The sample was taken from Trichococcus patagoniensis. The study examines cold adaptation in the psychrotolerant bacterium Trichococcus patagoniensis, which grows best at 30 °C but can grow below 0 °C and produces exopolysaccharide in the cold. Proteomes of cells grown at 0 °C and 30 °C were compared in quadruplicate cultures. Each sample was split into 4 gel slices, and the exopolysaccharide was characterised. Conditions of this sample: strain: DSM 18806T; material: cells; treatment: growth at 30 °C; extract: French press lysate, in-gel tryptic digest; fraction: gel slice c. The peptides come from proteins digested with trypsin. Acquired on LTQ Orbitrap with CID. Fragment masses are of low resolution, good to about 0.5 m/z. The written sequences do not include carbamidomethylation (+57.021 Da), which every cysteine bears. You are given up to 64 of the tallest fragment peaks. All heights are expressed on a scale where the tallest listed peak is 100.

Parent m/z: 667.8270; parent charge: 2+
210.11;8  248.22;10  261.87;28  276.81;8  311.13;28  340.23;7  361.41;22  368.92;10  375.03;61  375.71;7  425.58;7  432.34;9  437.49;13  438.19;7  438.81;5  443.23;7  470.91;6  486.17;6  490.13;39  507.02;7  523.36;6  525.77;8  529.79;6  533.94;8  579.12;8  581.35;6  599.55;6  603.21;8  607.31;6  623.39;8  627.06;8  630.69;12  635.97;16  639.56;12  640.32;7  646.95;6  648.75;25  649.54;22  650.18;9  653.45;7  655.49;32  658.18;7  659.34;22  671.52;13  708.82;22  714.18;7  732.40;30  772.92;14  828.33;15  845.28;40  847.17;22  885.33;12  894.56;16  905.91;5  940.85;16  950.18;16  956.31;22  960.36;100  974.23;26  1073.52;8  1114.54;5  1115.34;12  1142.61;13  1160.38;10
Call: M[Oxidation]NIIDELEWR
Match probability: 99%
Alternative assignments: -
Formula: C58H91N15O19S
Monoisotopic mass: 1333.6336 Da
Precursor mass error: +4.3 ppm
Cleavages seen: 6 of 9
Protein match: Tyrosine--tRNA ligase (tyrS, A0A2T5IPC6)
Location: 1-10
Taxon: Trichococcus patagoniensis
Fragment matches:
mz,ion
261.87,b2
375.03,b3
490.13,y3
732.40,y5 or b6
828.33,b7-NH3
845.28,b7
847.17,y6
956.31,b8-H2O
960.36,y7
974.23,b8
1073.52,y8
1160.38,b9